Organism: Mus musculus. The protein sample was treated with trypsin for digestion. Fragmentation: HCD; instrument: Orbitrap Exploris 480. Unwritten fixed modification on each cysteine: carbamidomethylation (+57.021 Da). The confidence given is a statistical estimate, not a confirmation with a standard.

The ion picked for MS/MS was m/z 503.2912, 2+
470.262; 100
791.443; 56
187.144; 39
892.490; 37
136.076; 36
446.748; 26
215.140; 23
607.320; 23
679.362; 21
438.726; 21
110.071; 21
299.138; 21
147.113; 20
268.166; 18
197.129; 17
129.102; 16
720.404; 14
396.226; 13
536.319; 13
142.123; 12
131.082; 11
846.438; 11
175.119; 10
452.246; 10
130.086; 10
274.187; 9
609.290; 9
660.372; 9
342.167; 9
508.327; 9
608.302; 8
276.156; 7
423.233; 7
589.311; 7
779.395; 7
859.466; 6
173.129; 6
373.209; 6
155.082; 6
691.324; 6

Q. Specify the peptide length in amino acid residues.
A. Residue count: 9.

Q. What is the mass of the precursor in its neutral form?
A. Computed: 1004.568 Da. Method: (m/z − 1.00728) × 2.

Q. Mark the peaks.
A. 147.113 -> y1; 276.156 -> y2; 373.209 -> y3; 470.262 -> y4; 607.320 -> y5; 720.404 -> y6; 791.443 -> y7; 396.226 -> y7 2+; 892.490 -> y8; 446.748 -> y8 2+; 215.140 -> b2; 536.319 -> b5; 859.466 -> b8; 129.102 -> y1-H2O; 130.086 -> y1-NH3; 589.311 -> y5-H2O; 197.129 -> b2-H2O; 268.166 -> b3-H2O; 187.144 -> a2; 508.327 -> a5; 423.233 -> int(TALH); 110.071 -> Imm-H

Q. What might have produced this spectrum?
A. LTALHPPEK
Reliability: 99%
Alternative assignments: none

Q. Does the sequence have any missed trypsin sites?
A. Zero missed sites.